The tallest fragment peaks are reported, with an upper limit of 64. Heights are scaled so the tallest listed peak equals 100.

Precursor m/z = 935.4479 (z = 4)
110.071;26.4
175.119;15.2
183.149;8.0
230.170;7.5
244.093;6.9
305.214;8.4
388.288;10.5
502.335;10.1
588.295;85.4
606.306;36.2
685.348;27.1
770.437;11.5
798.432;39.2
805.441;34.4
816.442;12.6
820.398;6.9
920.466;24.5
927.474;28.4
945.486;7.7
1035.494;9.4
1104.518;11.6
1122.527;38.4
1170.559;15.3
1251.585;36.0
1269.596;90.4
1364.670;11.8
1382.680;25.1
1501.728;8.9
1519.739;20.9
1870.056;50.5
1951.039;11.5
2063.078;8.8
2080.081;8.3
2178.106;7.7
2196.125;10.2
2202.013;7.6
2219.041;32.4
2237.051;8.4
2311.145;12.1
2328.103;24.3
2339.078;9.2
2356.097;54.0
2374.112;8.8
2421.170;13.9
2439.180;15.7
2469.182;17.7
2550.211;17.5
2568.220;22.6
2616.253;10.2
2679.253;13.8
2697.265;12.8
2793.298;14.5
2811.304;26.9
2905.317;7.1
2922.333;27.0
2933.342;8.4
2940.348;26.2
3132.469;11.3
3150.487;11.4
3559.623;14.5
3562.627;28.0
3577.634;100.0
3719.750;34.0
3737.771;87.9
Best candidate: unknown

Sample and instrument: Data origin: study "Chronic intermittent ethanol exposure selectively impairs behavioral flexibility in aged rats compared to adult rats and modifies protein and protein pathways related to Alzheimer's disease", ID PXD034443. organism=Rattus norvegicus. Experimental condition: material: hippocampus; time: aged (70 weeks old at start); tmt mix: ethanol gavage and water gavage rats; fraction: 1. Protease for the digest: trypsin. MS/MS acquired on Q Exactive HF.